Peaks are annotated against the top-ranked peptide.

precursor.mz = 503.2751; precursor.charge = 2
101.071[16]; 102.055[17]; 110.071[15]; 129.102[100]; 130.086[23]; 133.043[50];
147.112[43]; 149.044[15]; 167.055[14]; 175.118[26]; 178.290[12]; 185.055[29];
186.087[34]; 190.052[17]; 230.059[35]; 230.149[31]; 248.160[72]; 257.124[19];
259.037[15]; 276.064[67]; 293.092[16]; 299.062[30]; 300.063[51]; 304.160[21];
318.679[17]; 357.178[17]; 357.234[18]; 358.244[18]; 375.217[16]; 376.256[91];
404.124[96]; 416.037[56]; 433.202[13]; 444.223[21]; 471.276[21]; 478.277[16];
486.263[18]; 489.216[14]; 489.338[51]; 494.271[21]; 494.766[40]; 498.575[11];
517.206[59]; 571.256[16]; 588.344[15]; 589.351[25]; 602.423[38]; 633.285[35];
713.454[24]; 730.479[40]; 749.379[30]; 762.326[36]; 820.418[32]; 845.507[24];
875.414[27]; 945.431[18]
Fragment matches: 129.102 y1-H2O | 404.124 b3 | 376.256 y3 | 248.160 y2 | 276.064 b2 | 517.206 b4 | 489.338 y4 | 133.043 a1 | 147.112 y1 | 730.479 y6 | 602.423 y5 | 230.149 y2-H2O | 713.454 y6-NH3 | 845.507 y7 | 130.086 y1-NH3 | 494.271 parent-H2O++ | 357.234 y6-NH3++ | 358.244 y3-H2O | 357.178 int. DQL | 101.071 Q immonium
Candidates:
1. C[+57.0215]DQLIKTK (near certain, 99%)
Modifications: carbamidomethylation on C1
Formula: C42H76N12O14S
Precursor error: +3.2 ppm
Probably co-isolated: KIQHELEEAEER [z=3] - 175.118 y1 | 304.160 y2 | 433.202 y3 | 633.285 y5 | 762.326 y6 | 875.414 y7

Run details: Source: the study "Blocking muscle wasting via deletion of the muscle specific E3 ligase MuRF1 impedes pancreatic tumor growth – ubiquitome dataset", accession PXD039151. The sample originates from Mus musculus. Experimental condition: material: tibialis anterior muscle (pooled); extract: diGly (K-ε-GG) ubiquitin remnant peptide enrichment. Digestion was done with trypsin. Fragmentation: HCD; instrument: Orbitrap Fusion Lumos.